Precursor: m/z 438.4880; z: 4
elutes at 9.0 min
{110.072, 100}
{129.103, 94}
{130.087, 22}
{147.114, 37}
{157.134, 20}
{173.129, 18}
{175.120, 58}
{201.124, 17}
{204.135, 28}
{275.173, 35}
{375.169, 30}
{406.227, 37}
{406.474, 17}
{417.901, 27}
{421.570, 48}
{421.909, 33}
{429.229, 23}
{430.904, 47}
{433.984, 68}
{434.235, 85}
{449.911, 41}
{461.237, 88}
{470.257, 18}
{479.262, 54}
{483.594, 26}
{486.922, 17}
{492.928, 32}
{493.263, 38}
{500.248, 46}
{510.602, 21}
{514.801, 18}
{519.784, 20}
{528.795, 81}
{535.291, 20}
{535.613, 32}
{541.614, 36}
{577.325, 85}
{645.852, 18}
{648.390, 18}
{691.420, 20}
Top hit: EVRDTSLRVPHGEAGK (firm, 99%)
Formula: C73H123N25O25 | Calculated monoisotopic mass: 1749.9122 Da | Share of listed intensity explained: 73% | Backbone bonds with an ion: 10 of 15 | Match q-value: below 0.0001 | Protein match: DNA-directed RNA polymerase subunit beta (rpoB, A0A8S0VVU2) | Order not shown by the fragments: V2-D4, T5-R8
Fragment annotation: 110.072 imm. H | 129.103 y1-H2O | 130.087 y1-NH3 | 147.114 y1 | 201.124 a2 | 204.135 y2 | 275.173 y3 | 406.227 y15++++ | 406.474 y15++++ M+1 | 417.901 y12+++ | 430.904 b11+++ | 433.984 parent-H2O++++ | 434.235 parent-NH3++++ | 449.911 b12+++ | 461.237 y5 | 470.257 b8-H2O++ | 479.262 b8++ | 492.928 b13+++ | 493.263 b13+++ M+1 | 500.248 b4 | 528.795 b9++ | 535.613 b15+++ | 577.325 b10++ | 645.852 b11++

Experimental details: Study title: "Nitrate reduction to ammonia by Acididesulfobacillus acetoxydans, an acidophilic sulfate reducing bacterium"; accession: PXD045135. Taxon: Acididesulfobacillus acetoxydans. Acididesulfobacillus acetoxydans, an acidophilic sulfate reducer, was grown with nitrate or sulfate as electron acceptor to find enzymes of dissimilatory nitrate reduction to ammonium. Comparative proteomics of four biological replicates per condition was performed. Cleavage enzyme: trypsin. Acquired on Orbitrap Exploris 480 with HCD.